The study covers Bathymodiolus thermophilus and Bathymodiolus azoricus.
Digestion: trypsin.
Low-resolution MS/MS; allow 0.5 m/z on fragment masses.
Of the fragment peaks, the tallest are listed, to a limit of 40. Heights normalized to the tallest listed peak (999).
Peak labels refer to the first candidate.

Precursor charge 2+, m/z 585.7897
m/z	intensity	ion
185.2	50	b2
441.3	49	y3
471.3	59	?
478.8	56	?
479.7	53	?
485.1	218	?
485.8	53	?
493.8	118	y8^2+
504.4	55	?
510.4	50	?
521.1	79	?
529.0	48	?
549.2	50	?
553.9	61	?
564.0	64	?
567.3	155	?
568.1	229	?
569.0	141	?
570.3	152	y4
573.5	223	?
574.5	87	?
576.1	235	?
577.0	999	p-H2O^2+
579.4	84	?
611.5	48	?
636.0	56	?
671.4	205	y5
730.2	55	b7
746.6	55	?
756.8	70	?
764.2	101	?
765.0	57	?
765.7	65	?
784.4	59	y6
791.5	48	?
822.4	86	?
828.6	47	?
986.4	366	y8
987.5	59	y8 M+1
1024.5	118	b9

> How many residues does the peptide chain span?
Peptide length = 10 residues.

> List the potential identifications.
LASDLTEM(ox)FK (99%)

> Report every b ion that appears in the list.
b2, b7 and b9.

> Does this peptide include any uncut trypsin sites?
It has none.

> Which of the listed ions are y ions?
y3, y4, y5, y6 and y8.